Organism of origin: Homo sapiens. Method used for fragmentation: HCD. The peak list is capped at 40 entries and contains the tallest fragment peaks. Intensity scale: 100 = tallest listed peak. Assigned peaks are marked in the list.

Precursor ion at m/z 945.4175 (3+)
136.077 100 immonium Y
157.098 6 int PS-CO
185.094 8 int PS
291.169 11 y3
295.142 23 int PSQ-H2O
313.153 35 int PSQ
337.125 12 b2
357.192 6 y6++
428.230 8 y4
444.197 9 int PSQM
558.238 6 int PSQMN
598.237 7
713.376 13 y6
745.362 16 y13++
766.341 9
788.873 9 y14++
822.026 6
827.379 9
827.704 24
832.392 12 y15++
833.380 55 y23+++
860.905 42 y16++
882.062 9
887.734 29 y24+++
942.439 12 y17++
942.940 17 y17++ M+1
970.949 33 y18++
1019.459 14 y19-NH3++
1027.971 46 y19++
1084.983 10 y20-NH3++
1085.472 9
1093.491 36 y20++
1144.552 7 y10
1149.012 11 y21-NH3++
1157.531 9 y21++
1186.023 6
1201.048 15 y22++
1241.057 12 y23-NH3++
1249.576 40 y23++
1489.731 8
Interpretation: (+42.01)-MYPSQMNGYGSSPTFSQTDREHGSK - 0.99
Formula: C119H176N34O43S2
Organism: Homo sapiens
Precursor neutral mass: 2833.231 Da
Residues the ladder does not order: P13-F15, S16-D19, R20-E21, G23-K25